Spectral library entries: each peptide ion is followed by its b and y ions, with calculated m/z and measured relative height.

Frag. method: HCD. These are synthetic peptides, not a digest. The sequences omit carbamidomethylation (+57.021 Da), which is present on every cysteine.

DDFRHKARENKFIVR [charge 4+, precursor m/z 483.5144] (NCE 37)
(175.119, 66) y1
(231.061, 4) b2
(267.674, 6) y4++
(274.187, 52) y2
(387.271, 100) y3
(400.196, 8) b6++
(466.573, 4) b11+++
(515.595, 5) b12+++
(518.643, 5) y12+++
(534.231, 12) b4
(534.340, 57) y4
(553.290, 4) b13+++
(566.833, 29) y9++
(567.666, 24) y13+++
(578.286, 5) b9++
(586.313, 6) b14+++
(606.008, 16) y14+++
(630.880, 20) y10++
(635.308, 10) b10++
(699.355, 20) b11++

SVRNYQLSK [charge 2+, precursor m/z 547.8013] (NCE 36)
(147.113, 35) y1
(187.108, 9) b2
(234.145, 64) y2
(310.661, 9) b5++
(319.679, 9) y5++
(343.209, 10) b3
(347.229, 15) y3
(374.690, 16) b6++
(431.233, 2) b7++
(454.751, 1) y7++
(457.252, 12) b4
(474.749, 2) b8++
(475.287, 2) y4
(504.285, 1) y8++
(620.315, 31) b5
(638.351, 8) y5
(748.374, 100) b6
(752.394, 4) y6
(861.458, 31) b7
(908.495, 4) y7
(948.490, 17) b8

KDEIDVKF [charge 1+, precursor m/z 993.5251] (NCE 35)
(244.129, 44) b2
(294.181, 35) y2
(373.172, 33) b3
(393.250, 12) y3
(486.256, 38) b4
(508.277, 14) y4
(601.283, 100) b5
(621.361, 5) y5
(700.351, 63) b6
(750.403, 7) y6
(828.446, 23) b7
(865.430, 3) y7

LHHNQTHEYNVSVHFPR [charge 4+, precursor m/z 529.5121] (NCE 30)
(175.119, 10) y1
(251.150, 70) b2
(272.172, 22) y2
(278.653, 41) y4++
(328.187, 2) y5++
(371.703, 4) y6++
(388.209, 5) b3
(419.240, 39) y3
(425.527, 3) b10+++
(434.712, 2) b7++
(462.230, 10) y11+++
(478.259, 3) y8++
(499.234, 8) b8++
(556.299, 43) y4
(559.791, 9) y9++
(566.269, 2) b14+++
(576.613, 12) y14+++
(615.292, 3) b15+++
(622.299, 100) y15+++
(624.312, 9) y10++
(630.311, 7) b5
(637.787, 33) b10++
(655.367, 15) y5
(667.986, 2) y16+++
(687.321, 13) b11++
(692.841, 13) y11++
(730.837, 9) b12++
(731.358, 10) b6
(742.399, 28) y6
(807.395, 3) y13++
(841.468, 6) y7
(864.416, 3) y14++
(955.511, 7) y8
(1118.574, 3) y9

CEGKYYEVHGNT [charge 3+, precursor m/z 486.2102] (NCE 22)
(120.066, 35) y1
(234.108, 4) y2
(290.081, 24) b2
(291.130, 1) y3
(319.634, 4) b5++
(328.654, 1) y6++
(347.102, 3) b3
(401.165, 8) b6++
(410.185, 4) y7++
(428.189, 9) y4
(465.687, 8) b7++
(475.197, 27) b4
(491.717, 3) y8++
(515.221, 1) b8++
(527.257, 16) y5
(583.750, 22) b9++
(584.275, 82) y10++
(612.261, 21) b10++
(638.260, 8) b5
(648.796, 21) y11++
(656.300, 26) y6
(669.283, 100) b11++
(801.324, 3) b6
(819.363, 10) y7
(930.366, 3) b7
(982.427, 4) y8
(1029.435, 7) b8

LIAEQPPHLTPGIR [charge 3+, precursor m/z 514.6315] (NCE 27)
(175.119, 1) y1
(227.175, 13) b2
(298.213, 1) b3
(397.238, 2) y7++
(427.255, 1) b4
(442.277, 3) y4
(445.764, 1) y8++
(494.290, 40) y9++
(500.285, 1) b9++
(543.325, 3) y5
(550.809, 1) b10++
(555.314, 1) b5
(558.320, 3) y10++
(622.841, 5) y11++
(627.846, 1) b12++
(656.409, 2) y6
(658.359, 100) y12++
(714.902, 9) y13++
(793.468, 1) y7
(886.478, 1) b8
(890.521, 4) y8
(987.573, 9) y9
(1115.632, 1) y10

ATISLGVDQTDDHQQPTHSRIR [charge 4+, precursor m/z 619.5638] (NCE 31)
(173.092, 25) b2
(175.119, 31) y1
(373.208, 11) b4
(433.751, 9) y7++
(573.615, 13) y14+++
(611.958, 32) y15+++
(630.339, 38) y10++
(644.981, 14) y16+++
(663.988, 100) y17+++
(687.853, 13) y11++
(701.682, 46) y18+++
(730.693, 43) y19+++
(745.366, 28) y12++
(795.890, 32) y13++
(859.919, 19) y14++
(917.433, 71) y15++
(995.478, 45) y17++

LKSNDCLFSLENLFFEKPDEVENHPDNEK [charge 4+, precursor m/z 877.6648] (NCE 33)
(147.113, 21) y1
(242.186, 20) b2
(329.218, 10) b3
(370.172, 5) y6++
(390.198, 20) y3
(427.194, 8) y7++
(533.255, 10) b9++
(558.288, 17) b5
(602.278, 100) y5
(711.340, 10) b12++
(711.810, 48) y12++
(718.319, 10) b6
(734.343, 9) y18+++
(739.337, 13) y6
(767.882, 9) b13++
(775.858, 20) y13++
(831.403, 27) b7
(840.379, 14) y14++
(913.913, 28) y15++
(978.471, 20) b8
(979.472, 19) b16++
(987.447, 38) y16++
(1043.990, 11) y17++
(1065.503, 21) b9
(1101.011, 16) y18++
(1165.532, 13) y19++
(1178.587, 11) b10
(1422.613, 52) y12

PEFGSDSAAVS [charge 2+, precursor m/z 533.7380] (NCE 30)
(106.050, 40) y1
(205.118, 39) y2
(227.103, 18) b2
(374.171, 16) b3
(431.193, 9) b4
(518.225, 7) b5
(633.251, 23) b6
(720.284, 22) b7
(791.321, 61) b8
(862.358, 100) b9

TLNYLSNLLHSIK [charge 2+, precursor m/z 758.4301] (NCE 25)
(147.113, 12) y1
(215.139, 21) b2
(260.197, 3) y2
(329.182, 25) b3
(347.229, 22) y3
(484.288, 22) y4
(492.245, 21) b4
(512.811, 3) y9++
(594.343, 8) y10++
(597.372, 11) y5
(605.329, 8) b5
(628.835, 3) b11++
(651.364, 100) y11++
(692.361, 1) b6
(707.906, 10) y12++
(710.456, 6) y6
(824.499, 15) y7
(911.531, 63) y8
(919.488, 5) b8
(1024.615, 46) y9
(1032.572, 3) b9
(1169.631, 12) b10
(1187.678, 26) y10
(1256.663, 5) b11
(1301.721, 30) y11
(1369.747, 7) b12

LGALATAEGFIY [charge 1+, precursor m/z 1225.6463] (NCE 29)
(171.113, 4) b2
(242.150, 48) b3
(295.165, 15) y2
(355.234, 25) b4
(426.271, 54) b5
(442.234, 14) y3
(499.255, 8) y4
(527.319, 43) b6
(598.356, 49) b7
(699.335, 7) y6
(727.398, 53) b8
(784.420, 75) b9
(800.383, 46) y7
(871.420, 3) y8
(931.488, 100) b10
(1044.572, 30) b11